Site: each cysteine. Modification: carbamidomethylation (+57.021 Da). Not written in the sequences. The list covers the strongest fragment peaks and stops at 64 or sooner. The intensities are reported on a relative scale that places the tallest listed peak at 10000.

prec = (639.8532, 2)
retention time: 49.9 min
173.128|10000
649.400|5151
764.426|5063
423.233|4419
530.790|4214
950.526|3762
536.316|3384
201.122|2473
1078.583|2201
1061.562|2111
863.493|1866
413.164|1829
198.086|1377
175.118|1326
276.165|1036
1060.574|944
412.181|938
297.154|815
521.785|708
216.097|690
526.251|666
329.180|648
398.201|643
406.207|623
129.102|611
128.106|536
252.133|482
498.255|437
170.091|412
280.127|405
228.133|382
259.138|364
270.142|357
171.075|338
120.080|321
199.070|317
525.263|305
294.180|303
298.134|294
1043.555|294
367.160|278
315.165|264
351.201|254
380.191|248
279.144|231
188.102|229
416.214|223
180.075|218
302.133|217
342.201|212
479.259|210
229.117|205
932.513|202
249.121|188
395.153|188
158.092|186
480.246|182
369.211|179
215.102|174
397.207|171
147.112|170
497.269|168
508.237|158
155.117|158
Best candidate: TVQSVDLIFTR
How sure: 0.99
Calculated monoisotopic mass: 1277.6980 Da; Precursor mass error: -4.8 ppm; Explained intensity: 83%; Bonds covered: 9 of 10; Protein match: RWD domain-containing protein 2B (RWDD2B, P57060); Protein positions: 179-189; Precursor neutral mass: 1277.692 Da
Fragment matches: 120.080 immonium F, 158.092 y(1)-NH3, 173.128 a(2), 175.118 y(1), 188.102 QS-CO internal, 198.086 QS-H2O internal, 201.122 b(2), 215.102 VD internal, 216.097 QS internal, 228.133 VQ internal, 229.117 DL internal, 249.121 FT internal, 259.138 y(2)-NH3, 276.165 y(2), 297.154 VQS-H2O internal, 302.133 SVD internal, 315.165 VQS internal, 329.180 b(3), 342.201 DLI internal, 398.201 b(4)-H2O, 406.207 y(3)-NH3, 416.214 b(4), 423.233 y(3), 497.269 b(5)-H2O, 498.255 b(5)-NH3, 530.790 y(9)-H2O++, 536.316 y(4), 649.400 y(5), 764.426 y(6), 863.493 y(7), 932.513 y(8)-H2O, 950.526 y(8), 1060.574 y(9)-H2O, 1061.562 y(9)-NH3, 1078.583 y(9)

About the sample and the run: The material is from Homo sapiens. Frag. method: HCD.